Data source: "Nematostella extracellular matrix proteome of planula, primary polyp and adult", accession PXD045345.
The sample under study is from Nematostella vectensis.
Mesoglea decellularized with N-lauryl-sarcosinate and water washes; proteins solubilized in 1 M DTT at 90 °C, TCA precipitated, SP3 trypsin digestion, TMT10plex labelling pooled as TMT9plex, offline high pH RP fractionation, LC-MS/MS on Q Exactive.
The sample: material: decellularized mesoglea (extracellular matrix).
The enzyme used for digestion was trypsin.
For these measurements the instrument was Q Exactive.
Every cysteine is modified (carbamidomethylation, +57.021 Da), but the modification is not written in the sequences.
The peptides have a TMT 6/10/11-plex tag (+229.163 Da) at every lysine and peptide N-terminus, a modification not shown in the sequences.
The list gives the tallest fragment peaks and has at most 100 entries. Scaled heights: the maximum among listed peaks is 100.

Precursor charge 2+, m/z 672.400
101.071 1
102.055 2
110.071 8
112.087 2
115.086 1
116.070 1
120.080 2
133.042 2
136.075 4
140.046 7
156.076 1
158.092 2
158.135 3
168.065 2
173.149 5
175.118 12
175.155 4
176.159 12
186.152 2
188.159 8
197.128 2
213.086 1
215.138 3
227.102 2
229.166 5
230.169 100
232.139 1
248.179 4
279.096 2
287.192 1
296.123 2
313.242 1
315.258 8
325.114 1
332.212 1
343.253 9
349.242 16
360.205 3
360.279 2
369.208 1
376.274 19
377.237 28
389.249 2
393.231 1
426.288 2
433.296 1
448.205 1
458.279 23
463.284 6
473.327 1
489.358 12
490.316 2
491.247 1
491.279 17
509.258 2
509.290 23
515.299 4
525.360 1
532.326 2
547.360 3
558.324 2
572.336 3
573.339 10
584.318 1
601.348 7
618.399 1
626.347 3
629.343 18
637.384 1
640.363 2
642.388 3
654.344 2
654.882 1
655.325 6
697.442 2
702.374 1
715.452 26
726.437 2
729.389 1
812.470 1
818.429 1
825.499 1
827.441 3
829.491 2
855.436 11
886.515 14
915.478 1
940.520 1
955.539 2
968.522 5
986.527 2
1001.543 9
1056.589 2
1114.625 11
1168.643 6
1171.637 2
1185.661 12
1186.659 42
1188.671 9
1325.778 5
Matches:
1. LDGNPELK [99%]
PTMs: only the fixed ones; Elemental formula: C54[13C]8H104N12[15N]2O18; Calculated monoisotopic mass: 1342.7862 Da; Matched intensity: 44%; Cleavages seen: 7 of 7; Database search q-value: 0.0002; From protein: Isocitrate dehydrogenase [NADP] (NEMVEDRAFT_v1g205753, A7S2F7); Organism: Nematostella vectensis
Ion assignments: 376.274 [y1], 489.358 [y2], 618.399 [y3], 715.452 [y4], 829.491 [y5], 886.515 [y6], 1001.543 [y7], 343.253 [b1], 458.279 [b2], 515.299 [b3], 629.343 [b4], 855.436 [b6], 968.522 [b7], 697.442 [y4-H2O], 812.470 [y5-NH3], 315.258 [a1], 601.348 [a4], 827.441 [a6], 940.520 [a7], 102.055 [E immonium], 230.169 [tag ion]